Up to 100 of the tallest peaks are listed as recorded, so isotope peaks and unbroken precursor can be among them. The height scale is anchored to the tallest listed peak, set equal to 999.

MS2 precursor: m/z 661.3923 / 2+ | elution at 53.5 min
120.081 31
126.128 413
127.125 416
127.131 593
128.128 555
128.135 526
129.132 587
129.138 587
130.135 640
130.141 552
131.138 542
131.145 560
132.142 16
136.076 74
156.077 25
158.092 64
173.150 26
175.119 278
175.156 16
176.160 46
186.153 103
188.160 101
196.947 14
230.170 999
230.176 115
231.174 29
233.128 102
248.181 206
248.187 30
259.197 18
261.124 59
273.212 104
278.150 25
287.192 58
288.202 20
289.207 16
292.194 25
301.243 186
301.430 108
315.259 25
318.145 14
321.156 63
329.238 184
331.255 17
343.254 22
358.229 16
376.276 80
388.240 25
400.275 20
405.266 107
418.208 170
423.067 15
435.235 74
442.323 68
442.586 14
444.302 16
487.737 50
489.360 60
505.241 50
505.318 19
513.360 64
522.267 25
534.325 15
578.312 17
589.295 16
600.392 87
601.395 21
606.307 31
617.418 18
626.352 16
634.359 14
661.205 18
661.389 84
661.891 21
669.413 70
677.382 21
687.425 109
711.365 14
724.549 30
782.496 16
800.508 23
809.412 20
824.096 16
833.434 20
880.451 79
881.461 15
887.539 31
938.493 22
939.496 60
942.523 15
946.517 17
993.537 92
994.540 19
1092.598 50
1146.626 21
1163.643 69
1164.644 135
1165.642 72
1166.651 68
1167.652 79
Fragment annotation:
- 175.119: y(1)
- 435.235: y(3)
- 522.267: y(4)
- 809.412: y(7)
- 880.451: y(8)
- 993.537: y(9)
- 329.238: b(1)
- 442.323: b(2)
- 513.360: b(3)
- 600.392: b(4)
- 687.425: b(5)
- 800.508: b(6)
- 887.539: b(7)
- 158.092: y(1)-NH3
- 321.156: y(2)-NH3
- 418.208: y(3)-NH3
- 505.241: y(4)-NH3
- 669.413: b(5)-H2O
- 782.496: b(6)-H2O
- 301.243: a(1)
- 661.389: prec++
- 136.076: immonium Y
- 230.170: intact tag
- 126.128: tag reporter
- 127.125: tag reporter
- 127.131: tag reporter
- 128.128: tag reporter
- 128.135: tag reporter
- 129.132: tag reporter
- 129.138: tag reporter
- 130.135: tag reporter
- 130.141: tag reporter
- 131.138: tag reporter
- 131.145: tag reporter
- 132.142: tag reporter iso1
- 231.174: intact tag iso1
- 601.395: b(4) iso1
- 661.891: prec++ iso1
- 881.461: y(8) iso1
- 994.540: y(9) iso1
Sequences that fit: {"[TMT6plex]-VLASSLSPYR": "high, 90%"}
Theoretical neutral mass: 1320.7604 Da
Precursor error: +7.3 ppm
Matched intensity: 78%
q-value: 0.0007
Precursor neutral mass: 1320.770 Da
Order not fixed by the main ion series: P8-Y9

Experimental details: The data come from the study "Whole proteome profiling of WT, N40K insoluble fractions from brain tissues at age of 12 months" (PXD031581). Origin (species): Mus musculus. Recorded for this sample: run type: fraction series; material: hippocampus; time: 12 months of age; extract: RIPA-insoluble fraction (8 M urea, 2% SDS); tmt mix: wild type and N40K transgenic; fraction: 30. Peptides were generated by digestion with trypsin. Precursors were fragmented using HCD; instrument: Q Exactive HF.